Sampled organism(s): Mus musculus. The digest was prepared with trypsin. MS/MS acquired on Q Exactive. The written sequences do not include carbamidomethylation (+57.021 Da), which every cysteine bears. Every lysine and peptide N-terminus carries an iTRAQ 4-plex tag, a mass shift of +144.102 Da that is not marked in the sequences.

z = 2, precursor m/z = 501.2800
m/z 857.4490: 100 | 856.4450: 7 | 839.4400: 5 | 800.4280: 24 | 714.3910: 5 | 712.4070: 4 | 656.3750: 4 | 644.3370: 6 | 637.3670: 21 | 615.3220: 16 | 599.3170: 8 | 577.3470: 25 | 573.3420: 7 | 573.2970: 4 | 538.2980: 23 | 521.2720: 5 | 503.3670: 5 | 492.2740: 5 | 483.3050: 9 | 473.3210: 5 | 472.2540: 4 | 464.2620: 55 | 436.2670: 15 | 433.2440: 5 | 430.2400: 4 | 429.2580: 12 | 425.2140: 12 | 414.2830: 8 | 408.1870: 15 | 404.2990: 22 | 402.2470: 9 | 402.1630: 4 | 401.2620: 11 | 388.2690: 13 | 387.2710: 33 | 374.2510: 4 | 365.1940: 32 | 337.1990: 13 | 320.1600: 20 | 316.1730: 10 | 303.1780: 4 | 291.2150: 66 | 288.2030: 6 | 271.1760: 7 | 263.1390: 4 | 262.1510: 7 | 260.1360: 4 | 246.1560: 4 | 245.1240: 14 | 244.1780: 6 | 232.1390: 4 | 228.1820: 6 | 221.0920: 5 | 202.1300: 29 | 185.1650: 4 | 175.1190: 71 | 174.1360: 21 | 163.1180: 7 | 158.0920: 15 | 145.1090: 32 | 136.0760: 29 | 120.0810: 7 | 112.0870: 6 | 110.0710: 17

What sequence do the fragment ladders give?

The precursor m/z of 501.2800 at charge 2+ translates to a neutral mass of 1000.545 Da.

y ladder, starting at 19.018 for water plus a proton, read from the C-terminus:
y1 175.1190: +156.1012 = R
y2 262.1510: +87.0320 = S
y3 425.2140: +163.0630 = Y
y4 538.2980: +113.0840 = L/I
y5 637.3670: +99.0690 = V
y6 800.4280: +163.0610 = Y
From the end of the y ladder to the whole peptide (MH+): 201.12 = G with the terminal +144.10

We read the b series from the N-terminus, starting from a proton (1.007):
b1 202.1300: +201.1227 = G with the terminal +144.10
b2 365.1940: +163.0640 = Y
b3 464.2620: +99.0680 = V
b4 577.3470: +113.0850 = L/I
From the last b ion to the whole peptide (MH+ - H2O): 406.20 = a stretch that the mass alone does not identify

GYVIYSR is the matched peptide, and its calculated mass is 1000.546 Da. Caveat: nothing in these steps tells L from I.

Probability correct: 99%
Assigned peaks:
- 175.1190: y1 +R
- 262.1510: y2 +S
- 425.2140: y3 +Y
- 538.2980: y4 +I
- 637.3670: y5 +V
- 800.4280: y6 +Y
- 202.1300: b1 +G
- 365.1940: b2 +Y
- 464.2620: b3 +V
- 577.3470: b4 +I
- 158.0920: y1-NH3
- 245.1240: y2-NH3
- 408.1870: y3-NH3
- 521.2720: y4-NH3
- 174.1360: a1
- 337.1990: a2
- 436.2670: a3
- 492.2740: precursor-H2O++
- 263.1390: internal YV
- 112.0870: immonium R-NH3
- 136.0760: immonium Y
- 145.1090: cleaved tag